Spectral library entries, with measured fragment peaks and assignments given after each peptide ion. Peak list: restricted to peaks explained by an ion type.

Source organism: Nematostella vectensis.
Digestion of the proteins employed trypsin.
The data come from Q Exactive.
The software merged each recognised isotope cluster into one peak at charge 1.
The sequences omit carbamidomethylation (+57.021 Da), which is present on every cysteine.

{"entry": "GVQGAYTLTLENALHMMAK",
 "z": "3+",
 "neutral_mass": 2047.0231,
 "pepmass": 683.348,
 "mz": [147.11,157.10,186.09,187.14,215.14,218.15,237.12,247.11,257.12,265.12,285.16,349.19,393.18,480.23,617.29,730.37,736.89,801.41,915.45,1026.48,1044.49,1157.58,1258.63,1354.69,1371.71,1472.75,1635.82,1763.88,1873.92],
 "y": [122,290,144,227,180,163,75,131,146,107,129,192,118,259,515,279,107,178,454,130,611,596,999,86,516,129,131,222,388],
 "label": ["y1","b2","internal-QG","internal-TL-CO","internal-TL","y2","internal-YT-CO","internal-YT-H2O","internal-QGA","internal-YT","b3","y3","internal-GAYT","y4","y5","y6","y13 2+","y7","y8","y9-H2O","y9","y10","y11","y12-NH3","y12","y13","y14","y16","y17-H2O"]}
Match confidence: confident, 99%

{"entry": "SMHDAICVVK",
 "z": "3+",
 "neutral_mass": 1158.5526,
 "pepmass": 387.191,
 "mz": [84.08,86.10,110.07,129.10,130.09,133.04,147.11,232.11,246.18,253.09,253.14,260.11,345.25,471.16,505.28,542.20],
 "y": [298,999,344,324,219,231,410,194,251,100,61,217,102,169,335,391],
 "label": ["Imm-K-NH3","Imm-L/I","Imm-H","y1-H2O","y1-NH3","Imm-C(cam)","y1","internal-CV-CO","y2","internal-HD","y4 2+","internal-CV","y3","b4","y4","b5"]}
Match confidence: confident, 99%

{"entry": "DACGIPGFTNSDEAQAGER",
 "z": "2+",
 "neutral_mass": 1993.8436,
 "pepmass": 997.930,
 "mz": [155.08,175.12,232.08,347.10,404.12,489.21,517.21,760.36,875.37,1076.47,1177.51,1324.55,1461.63,1478.65],
 "y": [11,16,15,54,191,23,26,43,16,19,25,16,16,999],
 "label": ["internal-PG","y1","internal-AC","b3","b4","a5","b5","y7","y8","y10","y11","y12","y14-NH3","y14"]}
Match confidence: confident, 99%

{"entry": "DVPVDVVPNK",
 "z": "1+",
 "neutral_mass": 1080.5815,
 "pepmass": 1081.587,
 "mz": [312.15,358.21,411.22,457.28,508.24,510.29,526.26,556.35,625.32,724.39,867.49,966.56],
 "y": [149,999,162,206,67,192,102,119,583,364,217,124],
 "label": ["b3","y3","b4","y4","b5-H2O","internal-PVDVV","b5","y5","b6","b7","y8","y9"]}
Match confidence: confident, 99%